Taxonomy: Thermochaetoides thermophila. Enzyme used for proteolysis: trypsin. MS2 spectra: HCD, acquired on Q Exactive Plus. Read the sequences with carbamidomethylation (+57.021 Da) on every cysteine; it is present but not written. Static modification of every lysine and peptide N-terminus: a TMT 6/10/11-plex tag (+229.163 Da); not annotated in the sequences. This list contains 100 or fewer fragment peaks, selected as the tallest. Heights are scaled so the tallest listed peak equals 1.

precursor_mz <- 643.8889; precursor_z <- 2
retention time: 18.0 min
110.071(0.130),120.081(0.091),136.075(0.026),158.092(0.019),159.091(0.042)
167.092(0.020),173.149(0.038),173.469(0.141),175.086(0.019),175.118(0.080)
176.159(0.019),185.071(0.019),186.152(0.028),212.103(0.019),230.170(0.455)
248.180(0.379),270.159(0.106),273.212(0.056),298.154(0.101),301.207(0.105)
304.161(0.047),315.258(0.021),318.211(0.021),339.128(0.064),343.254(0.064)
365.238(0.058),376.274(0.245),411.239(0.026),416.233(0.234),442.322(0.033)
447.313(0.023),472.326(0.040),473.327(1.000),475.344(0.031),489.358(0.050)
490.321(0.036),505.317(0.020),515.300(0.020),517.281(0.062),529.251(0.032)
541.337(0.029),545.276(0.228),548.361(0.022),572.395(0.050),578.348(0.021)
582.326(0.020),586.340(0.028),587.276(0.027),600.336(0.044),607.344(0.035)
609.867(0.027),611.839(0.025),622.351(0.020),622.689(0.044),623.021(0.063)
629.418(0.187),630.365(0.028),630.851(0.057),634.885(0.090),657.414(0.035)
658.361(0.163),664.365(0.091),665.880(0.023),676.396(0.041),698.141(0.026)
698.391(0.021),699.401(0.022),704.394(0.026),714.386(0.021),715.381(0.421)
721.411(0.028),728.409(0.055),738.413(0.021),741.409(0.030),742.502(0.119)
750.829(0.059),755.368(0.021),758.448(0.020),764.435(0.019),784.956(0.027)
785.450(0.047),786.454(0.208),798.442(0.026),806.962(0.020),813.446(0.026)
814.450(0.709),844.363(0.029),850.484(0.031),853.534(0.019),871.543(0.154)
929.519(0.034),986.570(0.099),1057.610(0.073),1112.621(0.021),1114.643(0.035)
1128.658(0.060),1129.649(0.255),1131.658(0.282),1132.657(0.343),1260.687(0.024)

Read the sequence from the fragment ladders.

The neutral mass calculated from the precursor m/z 643.8889 and charge 2+ is 1285.763 Da.

We read the y series from the C-terminus, starting from water plus a proton (19.018):
y1 376.274: +357.256 = K(+229.16)
y2 473.327: +97.053 = P
y3 572.395: +99.068 = V
y4 629.418: +57.023 = G
y5 742.502: +113.084 = L/I
y6 871.543: +129.041 = E
y7 986.570: +115.027 = D
How far from the last y ion to MH+? 300.20 = A with the terminal +229.16

b series, read from the N-terminus, beginning at a proton (1.007):
b1 301.207: +300.200 = A with the terminal +229.16
b2 416.233: +115.026 = D
b3 545.276: +129.043 = E
b4 658.361: +113.085 = L/I
b5 715.381: +57.020 = G
b6 814.450: +99.069 = V
Taking water and the last b ion from MH+ leaves 454.31 = perhaps K(+229.16) + P (order unknown)

Result: ADELGVPK, 1285.765 Da (calculated). Telling L from I takes more than these masses.

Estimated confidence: high
Fragment assignments:
230.170  intact tag
273.212  a1
301.207  b1
376.274  y1
416.233  b2
473.327  y2
517.281  a3
545.276  b3
572.395  y3
629.418  y4
630.365  a4
634.885  p-H2O++
658.361  b4
715.381  b5
742.502  y5
786.454  a6
814.450  b6
853.534  y6-H2O
871.543  y6
986.570  y7